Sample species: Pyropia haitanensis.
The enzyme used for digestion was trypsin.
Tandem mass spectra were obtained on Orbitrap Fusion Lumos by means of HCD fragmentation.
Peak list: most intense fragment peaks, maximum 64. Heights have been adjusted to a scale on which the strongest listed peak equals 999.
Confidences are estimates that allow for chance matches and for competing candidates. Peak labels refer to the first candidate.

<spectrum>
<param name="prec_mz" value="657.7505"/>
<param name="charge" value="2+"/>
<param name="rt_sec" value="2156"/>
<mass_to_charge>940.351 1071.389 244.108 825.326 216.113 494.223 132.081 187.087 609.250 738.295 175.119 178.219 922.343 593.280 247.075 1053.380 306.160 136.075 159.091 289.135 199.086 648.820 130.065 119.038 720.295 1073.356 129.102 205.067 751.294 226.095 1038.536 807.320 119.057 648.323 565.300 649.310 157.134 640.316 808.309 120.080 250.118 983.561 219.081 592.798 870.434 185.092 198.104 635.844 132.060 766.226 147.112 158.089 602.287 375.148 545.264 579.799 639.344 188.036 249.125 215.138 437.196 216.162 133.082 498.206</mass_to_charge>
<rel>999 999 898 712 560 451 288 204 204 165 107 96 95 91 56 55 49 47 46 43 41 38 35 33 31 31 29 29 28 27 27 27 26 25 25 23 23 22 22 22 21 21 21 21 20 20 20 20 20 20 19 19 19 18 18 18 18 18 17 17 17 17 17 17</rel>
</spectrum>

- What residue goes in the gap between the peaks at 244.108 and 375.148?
  With a residue mass of 131.040, methionine (M) matches the gap of 131.040.

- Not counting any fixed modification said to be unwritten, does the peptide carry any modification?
  No reportable modification.

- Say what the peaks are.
  175.12  y_1
306.16  y_2
437.20  y_3
494.22  y_4
609.25  y_5
738.30  y_6
825.33  y_7
940.35  y_8
1071.39  y_9
244.11  b_2
375.15  b_3
289.14  y_2-NH3
807.32  y_7-H2O
922.34  y_8-H2O
1053.38  y_9-H2O
226.10  b_2-H2O
216.11  a_2
219.08  MD-CO internal
247.08  MD internal
159.09  imm W

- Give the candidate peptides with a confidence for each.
  GWMDSEDGMMR
Est. probability: 99%
Next best: none found

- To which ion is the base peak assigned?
  For m/z 940.351, the assignment is y_8: the last 8 residues (DSEDGMMR), charge 1+.

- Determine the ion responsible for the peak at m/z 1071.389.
  m/z 1071.389 is labelled y_9, which refers to the last 9 residues (MDSEDGMMR), charge 1+.